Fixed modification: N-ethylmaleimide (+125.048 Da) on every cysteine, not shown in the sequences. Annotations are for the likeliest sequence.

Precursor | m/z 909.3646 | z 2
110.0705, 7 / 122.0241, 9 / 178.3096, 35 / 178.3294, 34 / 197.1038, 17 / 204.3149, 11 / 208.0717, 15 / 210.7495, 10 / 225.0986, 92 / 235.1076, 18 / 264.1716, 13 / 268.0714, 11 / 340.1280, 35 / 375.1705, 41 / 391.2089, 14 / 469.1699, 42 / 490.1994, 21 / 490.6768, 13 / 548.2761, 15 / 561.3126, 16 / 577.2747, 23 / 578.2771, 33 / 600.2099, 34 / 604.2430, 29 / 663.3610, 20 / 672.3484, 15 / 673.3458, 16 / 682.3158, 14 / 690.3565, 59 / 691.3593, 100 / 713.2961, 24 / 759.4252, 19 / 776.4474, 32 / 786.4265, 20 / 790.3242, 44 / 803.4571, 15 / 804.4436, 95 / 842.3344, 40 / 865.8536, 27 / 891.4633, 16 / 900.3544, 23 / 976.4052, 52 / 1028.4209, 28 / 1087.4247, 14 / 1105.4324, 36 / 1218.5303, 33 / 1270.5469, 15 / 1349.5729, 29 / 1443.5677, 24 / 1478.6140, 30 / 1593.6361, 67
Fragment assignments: 375.1705: y2 +CK, 490.1994: y3 +D, 604.2430: y4 +N, 790.3242: y5 +W, 976.4052: y6 +W, 1218.5303: y8 +LE, 1349.5729: y9 +M, 1478.6140: y10 +E, 1593.6361: y11 +D, 865.8536: y12++ +H, 225.0986: b2 +SH, 340.1280: b3 +D, 469.1699: b4 +E, 600.2099: b5 +M, 713.2961: b6 +L, 842.3344: b7 +E, 1028.4209: b8 +W, 1443.5677: b11 +WND, 1087.4247: y7-H2O, 197.1038: a2, 110.0705: H immonium
Candidates, best first:
1) SHDEMLEWWNDCK (confidence 99%)
Modifications: only the fixed ones | Calculated mass: 1816.7185 Da | Cleavages seen: 11 of 12 | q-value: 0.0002 | Order not fixed by the main ion series: C12-K13

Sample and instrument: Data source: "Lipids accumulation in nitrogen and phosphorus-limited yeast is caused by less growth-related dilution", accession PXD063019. The study covers Yarrowia lipolytica and Rhodotorula toruloides. The sample: strain: IFO0880; material: cells; method: label-free data-dependent acquisition, Orbitrap Fusion Lumos. Proteins were proteolysed with trypsin. The spectra were recorded with HCD fragmentation.